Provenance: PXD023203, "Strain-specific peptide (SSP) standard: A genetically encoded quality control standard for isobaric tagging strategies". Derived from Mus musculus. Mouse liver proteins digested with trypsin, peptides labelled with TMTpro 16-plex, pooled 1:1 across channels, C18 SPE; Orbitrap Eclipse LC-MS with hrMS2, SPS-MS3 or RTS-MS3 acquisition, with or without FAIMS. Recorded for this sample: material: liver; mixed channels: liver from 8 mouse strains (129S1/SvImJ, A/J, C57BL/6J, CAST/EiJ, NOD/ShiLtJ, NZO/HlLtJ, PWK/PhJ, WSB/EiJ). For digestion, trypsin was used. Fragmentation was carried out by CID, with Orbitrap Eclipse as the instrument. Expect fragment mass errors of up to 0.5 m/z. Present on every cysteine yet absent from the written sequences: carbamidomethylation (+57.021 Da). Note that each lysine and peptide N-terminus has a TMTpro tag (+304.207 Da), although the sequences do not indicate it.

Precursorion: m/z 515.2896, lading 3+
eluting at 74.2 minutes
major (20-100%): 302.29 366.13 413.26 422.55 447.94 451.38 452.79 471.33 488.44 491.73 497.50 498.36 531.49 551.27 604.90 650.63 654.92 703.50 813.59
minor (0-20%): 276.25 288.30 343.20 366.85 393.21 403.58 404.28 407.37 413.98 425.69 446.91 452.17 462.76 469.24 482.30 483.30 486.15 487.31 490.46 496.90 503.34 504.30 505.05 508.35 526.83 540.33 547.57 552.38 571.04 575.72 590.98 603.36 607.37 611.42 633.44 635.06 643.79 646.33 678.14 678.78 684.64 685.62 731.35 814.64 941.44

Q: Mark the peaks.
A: y2 at 276.25, y3 at 404.28, y6²⁺ at 407.37, b5²⁺ at 447.94, y7²⁺ at 471.33, b6-H2O²⁺ at 488.44, b2 at 490.46, b6²⁺ at 497.50, y4 at 551.27, y4+i at 552.38, b7²⁺ at 571.04, b3 at 603.36, b8²⁺ at 635.06, b9²⁺ at 685.62, b4 at 731.35, y6 at 813.59, y6+i at 814.64, y7 at 941.44

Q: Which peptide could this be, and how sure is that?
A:
1) QGIQYVFQTR, probability 0.99

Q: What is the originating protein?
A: Alanine--glyoxylate aminotransferase (Agxt, O35423), residues 84 to 93.

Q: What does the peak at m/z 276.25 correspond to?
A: m/z 276.25 is assigned as y2, that is, the last 2 residues (TR), charge 1+.

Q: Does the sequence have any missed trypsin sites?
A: Missed sites: 0.

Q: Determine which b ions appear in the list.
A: b2, b3, b4, b5, b6, b7, b8 and b9.